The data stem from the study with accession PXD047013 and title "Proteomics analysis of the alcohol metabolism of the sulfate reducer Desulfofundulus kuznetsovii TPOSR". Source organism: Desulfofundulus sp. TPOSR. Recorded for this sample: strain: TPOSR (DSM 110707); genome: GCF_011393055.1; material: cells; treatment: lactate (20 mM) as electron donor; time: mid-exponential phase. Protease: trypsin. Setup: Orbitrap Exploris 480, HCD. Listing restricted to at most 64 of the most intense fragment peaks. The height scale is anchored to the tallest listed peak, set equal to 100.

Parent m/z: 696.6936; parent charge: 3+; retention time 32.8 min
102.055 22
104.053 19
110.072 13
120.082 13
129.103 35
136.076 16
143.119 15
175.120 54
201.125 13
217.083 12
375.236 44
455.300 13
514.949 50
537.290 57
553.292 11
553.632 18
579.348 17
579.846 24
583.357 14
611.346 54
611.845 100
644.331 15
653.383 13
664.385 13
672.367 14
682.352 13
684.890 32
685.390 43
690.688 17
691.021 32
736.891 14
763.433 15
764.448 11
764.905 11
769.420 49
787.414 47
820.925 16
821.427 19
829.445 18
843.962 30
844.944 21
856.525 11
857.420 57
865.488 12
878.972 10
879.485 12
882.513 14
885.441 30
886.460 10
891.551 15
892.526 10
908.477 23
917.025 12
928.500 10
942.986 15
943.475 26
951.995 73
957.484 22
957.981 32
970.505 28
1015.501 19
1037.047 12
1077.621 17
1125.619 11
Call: MGLEDALREAGIREGDTVR (high)
Modified residues: none
Molecular formula: C85H146N28O31S
Calculated monoisotopic mass: 2087.0430 Da
Precursor error: +7.7 ppm
Matched intensity: 33%
Observed mass: 2087.059 Da
Residues whose order the peaks leave open: M1-E4, D5-R8, A10-D16, T17-V18
Identified fragments: y1 175.120, y3 375.236, y10++ 537.290, y15++ 829.445, b8 886.460, b9 1015.501, b16++ 857.420, b18++ 957.484, y8-NH3 928.500, y15-NH3++ 820.925, y16-NH3++ 885.441, y18-NH3++ 970.505, p-H2O+++ 690.688, p-NH3+++ 691.021, Imm-E 102.055, Imm-M 104.053, y15-NH3++ isotope 821.427, b18++ isotope 957.981